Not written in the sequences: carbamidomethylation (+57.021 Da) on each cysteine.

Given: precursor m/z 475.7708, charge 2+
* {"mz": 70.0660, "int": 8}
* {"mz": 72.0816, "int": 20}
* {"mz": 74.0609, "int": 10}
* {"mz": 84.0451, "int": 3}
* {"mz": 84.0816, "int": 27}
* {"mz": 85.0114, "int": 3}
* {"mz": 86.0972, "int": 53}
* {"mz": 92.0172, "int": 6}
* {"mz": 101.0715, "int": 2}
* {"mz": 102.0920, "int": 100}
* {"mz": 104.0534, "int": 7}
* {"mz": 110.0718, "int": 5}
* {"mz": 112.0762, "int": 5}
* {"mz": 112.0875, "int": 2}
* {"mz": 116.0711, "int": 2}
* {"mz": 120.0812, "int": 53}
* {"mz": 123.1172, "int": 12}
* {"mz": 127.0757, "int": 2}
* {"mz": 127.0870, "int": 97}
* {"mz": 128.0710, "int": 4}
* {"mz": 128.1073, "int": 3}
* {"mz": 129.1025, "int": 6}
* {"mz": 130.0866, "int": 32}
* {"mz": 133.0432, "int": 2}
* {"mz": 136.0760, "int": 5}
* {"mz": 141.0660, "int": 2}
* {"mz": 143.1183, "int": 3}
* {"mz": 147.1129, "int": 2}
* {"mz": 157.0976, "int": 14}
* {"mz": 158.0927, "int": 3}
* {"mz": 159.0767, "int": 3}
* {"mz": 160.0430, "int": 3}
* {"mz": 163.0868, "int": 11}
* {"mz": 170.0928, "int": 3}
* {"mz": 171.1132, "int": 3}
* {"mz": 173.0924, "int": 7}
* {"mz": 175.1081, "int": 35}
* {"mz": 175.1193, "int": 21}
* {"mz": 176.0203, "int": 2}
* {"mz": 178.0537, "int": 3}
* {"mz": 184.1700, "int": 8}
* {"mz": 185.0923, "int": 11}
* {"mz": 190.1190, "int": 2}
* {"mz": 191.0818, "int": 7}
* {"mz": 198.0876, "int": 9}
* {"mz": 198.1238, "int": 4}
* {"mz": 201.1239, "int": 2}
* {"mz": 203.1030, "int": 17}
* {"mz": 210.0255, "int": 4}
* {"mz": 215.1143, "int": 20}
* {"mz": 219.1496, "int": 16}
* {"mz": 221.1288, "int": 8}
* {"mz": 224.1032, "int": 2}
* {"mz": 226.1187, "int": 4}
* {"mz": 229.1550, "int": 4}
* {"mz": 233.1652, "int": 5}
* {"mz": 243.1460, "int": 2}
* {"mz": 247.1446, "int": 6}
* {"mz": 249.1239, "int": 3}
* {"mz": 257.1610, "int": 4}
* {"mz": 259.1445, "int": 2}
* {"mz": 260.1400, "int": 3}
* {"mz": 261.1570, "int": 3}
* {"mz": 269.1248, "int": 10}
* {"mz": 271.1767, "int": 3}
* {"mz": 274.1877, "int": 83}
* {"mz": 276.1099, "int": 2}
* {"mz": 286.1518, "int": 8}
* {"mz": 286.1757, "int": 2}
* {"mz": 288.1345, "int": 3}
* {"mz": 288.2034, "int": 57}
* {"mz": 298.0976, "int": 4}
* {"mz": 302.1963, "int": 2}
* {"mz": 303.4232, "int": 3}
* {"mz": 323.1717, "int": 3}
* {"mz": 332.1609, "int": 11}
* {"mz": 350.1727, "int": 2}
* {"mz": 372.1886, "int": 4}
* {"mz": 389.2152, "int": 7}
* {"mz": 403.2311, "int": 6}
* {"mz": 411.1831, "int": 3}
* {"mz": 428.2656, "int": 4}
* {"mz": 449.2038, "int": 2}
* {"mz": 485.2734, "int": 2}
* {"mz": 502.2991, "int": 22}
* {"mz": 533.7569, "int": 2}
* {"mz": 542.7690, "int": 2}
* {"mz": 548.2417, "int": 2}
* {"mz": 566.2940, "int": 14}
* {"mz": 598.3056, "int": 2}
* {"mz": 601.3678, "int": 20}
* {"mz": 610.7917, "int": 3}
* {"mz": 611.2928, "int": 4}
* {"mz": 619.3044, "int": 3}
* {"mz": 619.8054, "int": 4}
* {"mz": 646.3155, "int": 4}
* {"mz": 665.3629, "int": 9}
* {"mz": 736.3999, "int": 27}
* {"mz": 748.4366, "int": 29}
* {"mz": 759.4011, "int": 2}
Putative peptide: TTFVLDVR (99%)
Mods: none; Formula: C43H71N11O13; Calculated monoisotopic mass: 949.5233 Da; Mass error: +4.0 ppm; Share of listed intensity explained: 37%; Backbone bonds with an ion: 6 of 7; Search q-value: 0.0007; Taxon: Candidatus Nitrospira; Measured neutral mass: 949.527 Da; Order not fixed by the main ion series: none
Peak assignments: 72.08: imm(V), 74.06: a1, 86.10: imm(L/I), 112.09: imm(R-NH3), 120.08: imm(F), 158.09: y1-NH3, 175.11: a2, 175.12: y1, 185.09: b2-H2O, 203.10: b2, 257.16: y2-NH3, 274.19: y2, 332.16: b3-H2O, 350.17: b3, 372.19: y3-NH3, 389.22: y3, 485.27: y4-NH3, 502.30: y4, 601.37: y5, 748.44: y6

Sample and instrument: The specimen is from Candidatus Nitrospira inopinata. The digesting enzyme was trypsin. Mass spectrometer: Q Exactive HF. Fragmentation method: HCD.